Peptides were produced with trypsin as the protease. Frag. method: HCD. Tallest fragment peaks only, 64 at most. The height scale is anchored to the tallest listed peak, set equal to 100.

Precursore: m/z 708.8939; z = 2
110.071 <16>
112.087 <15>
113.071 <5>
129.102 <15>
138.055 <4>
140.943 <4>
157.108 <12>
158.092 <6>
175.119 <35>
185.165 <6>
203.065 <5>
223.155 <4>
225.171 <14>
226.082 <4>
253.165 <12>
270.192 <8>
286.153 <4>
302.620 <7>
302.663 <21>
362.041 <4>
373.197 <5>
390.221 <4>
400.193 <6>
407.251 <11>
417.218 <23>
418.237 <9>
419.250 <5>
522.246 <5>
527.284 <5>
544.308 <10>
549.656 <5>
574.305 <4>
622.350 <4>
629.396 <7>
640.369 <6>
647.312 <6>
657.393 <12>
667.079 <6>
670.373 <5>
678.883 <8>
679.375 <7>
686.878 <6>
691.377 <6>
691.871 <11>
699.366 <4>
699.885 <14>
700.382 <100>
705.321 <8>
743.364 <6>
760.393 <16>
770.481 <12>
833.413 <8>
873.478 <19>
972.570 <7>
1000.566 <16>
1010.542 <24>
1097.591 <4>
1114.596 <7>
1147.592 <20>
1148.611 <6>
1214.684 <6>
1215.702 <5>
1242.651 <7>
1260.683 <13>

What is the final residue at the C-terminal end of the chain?
The residue is arginine (R).

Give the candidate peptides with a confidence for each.
RLHHILTENQR
Assignment confidence: 99%

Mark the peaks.
- 175.12: y1
- 417.22: y3
- 647.31: y5
- 760.39: y6
- 873.48: y7
- 1010.54: y8
- 1147.59: y9
- 574.31: y9^2+
- 1260.68: y10
- 270.19: b2
- 407.25: b3
- 544.31: b4
- 657.39: b5
- 770.48: b6
- 1000.57: b8
- 1114.60: b9
- 1242.65: b10
- 157.11: y1-18
- 158.09: y1-17
- 286.15: y2-17
- 400.19: y3-17
- 743.36: y6-17
- 253.17: b2-17
- 390.22: b3-17
- 527.28: b4-17
- 640.37: b5-17
- 1097.59: b9-17
- 629.40: a5
- 972.57: a8
- 699.89: prec-18^2+
- 700.38: prec-17^2+
- 110.07: H immonium
- 112.09: R-17 immonium

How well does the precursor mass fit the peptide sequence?
Calculated m/z 708.8946 implies an error of -0.9 ppm.

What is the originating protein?
Galactokinase (EmuJ_001142200, A0A068YNQ2), residues 292 to 302.

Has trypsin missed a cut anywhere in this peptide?
Number missed: 1, directly after R1.